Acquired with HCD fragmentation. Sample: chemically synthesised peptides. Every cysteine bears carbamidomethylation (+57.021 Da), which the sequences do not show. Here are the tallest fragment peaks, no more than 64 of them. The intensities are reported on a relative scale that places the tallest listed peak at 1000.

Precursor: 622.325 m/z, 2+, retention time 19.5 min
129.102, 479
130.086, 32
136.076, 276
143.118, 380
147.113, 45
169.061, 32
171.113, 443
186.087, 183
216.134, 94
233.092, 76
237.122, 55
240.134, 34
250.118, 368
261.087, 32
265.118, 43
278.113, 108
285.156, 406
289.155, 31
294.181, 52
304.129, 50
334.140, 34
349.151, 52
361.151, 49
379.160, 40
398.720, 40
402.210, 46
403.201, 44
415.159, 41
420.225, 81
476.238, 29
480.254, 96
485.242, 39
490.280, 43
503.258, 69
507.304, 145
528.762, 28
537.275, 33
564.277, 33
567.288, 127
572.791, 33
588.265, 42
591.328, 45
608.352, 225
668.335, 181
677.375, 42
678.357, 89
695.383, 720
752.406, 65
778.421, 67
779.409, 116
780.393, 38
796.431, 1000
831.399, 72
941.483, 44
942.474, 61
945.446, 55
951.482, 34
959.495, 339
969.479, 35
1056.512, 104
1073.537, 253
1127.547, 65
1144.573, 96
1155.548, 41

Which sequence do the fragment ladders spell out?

The neutral mass of the precursor (m/z 622.325, 2+) is 1242.635 Da.

y ions in order from the C-terminus, measured from water plus a proton (19.018):
y1 147.113: +128.095 = K
y2 294.181: +147.068 = F
y4 507.304: +213.123 = a gap, perhaps G + R, or N + V
y5 608.352: +101.048 = T
y6 695.383: +87.031 = S
y7 796.431: +101.048 = T
y8 959.495: +163.064 = Y
y9 1073.537: +114.042 = N
y10 1144.573: +71.036 = A
From the final y ion to the whole peptide (MH+): 99.07 = V

b ladder, starting at 1.007 for a proton, read from the N-terminus:
b2 171.113: +170.106 = a gap, perhaps A + V, or G + L/I
b3 285.156: +114.043 = N

These steps get as far as VANYTST<213.123>FK, leaving the gaps open.

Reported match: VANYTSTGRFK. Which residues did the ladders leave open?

The gap of 213.123 is GR, calculated 213.123.
Peptide mass: 1242.636 Da (calculated).

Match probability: 0.99
Peak identities:
- 129.10: y1-H2O
- 130.09: y1-NH3
- 136.08: Imm-Y
- 143.12: a2
- 147.11: y1
- 171.11: b2
- 186.09: internal-AN
- 237.12: internal-YT-CO
- 250.12: internal-NY-CO
- 265.12: internal-YT
- 278.11: internal-NY
- 285.16: b3
- 294.18: y2
- 349.15: internal-ANY
- 361.15: internal-NYT-H2O
- 379.16: internal-NYT
- 398.72: y7 2+
- 402.21: internal-STGR
- 480.25: y8 2+
- 490.28: y4-NH3
- 507.30: y4
- 528.76: y9-NH3 2+
- 537.28: y9 2+
- 564.28: y10-NH3 2+
- 572.79: y10 2+
- 591.33: y5-NH3
- 608.35: y5
- 677.38: y6-H2O
- 678.36: y6-NH3
- 695.38: y6
- 778.42: y7-H2O
- 779.41: y7-NH3
- 796.43: y7
- 941.48: y8-H2O
- 942.47: y8-NH3
- 959.50: y8
- 1056.51: y9-NH3
- 1073.54: y9
- 1127.55: y10-NH3
- 1144.57: y10